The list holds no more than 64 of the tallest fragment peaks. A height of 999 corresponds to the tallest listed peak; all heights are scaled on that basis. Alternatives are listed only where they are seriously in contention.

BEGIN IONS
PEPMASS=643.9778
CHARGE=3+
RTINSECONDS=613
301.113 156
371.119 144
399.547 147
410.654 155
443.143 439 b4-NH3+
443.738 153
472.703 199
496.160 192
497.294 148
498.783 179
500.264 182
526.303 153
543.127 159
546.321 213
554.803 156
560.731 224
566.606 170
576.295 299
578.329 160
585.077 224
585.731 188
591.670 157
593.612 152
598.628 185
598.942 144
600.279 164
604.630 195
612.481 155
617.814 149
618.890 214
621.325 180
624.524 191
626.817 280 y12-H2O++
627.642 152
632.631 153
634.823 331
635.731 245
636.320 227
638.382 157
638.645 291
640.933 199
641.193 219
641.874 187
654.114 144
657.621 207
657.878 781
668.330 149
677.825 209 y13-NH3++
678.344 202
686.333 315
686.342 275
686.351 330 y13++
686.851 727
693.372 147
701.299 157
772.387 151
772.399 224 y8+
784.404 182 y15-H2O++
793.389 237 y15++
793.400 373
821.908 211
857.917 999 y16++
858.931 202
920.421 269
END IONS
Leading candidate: TNEDVTQEQLGGAKTHTT, about even, 60%
Measured neutral mass: 1928.912 Da

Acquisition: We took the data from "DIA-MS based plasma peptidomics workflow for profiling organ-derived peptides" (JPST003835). The sample was prepared from Mus musculus. Conditions of this sample: material: liver; extract: endogenous peptide extract. No protease was added before measurement. The peptides were measured on timsTOF HT.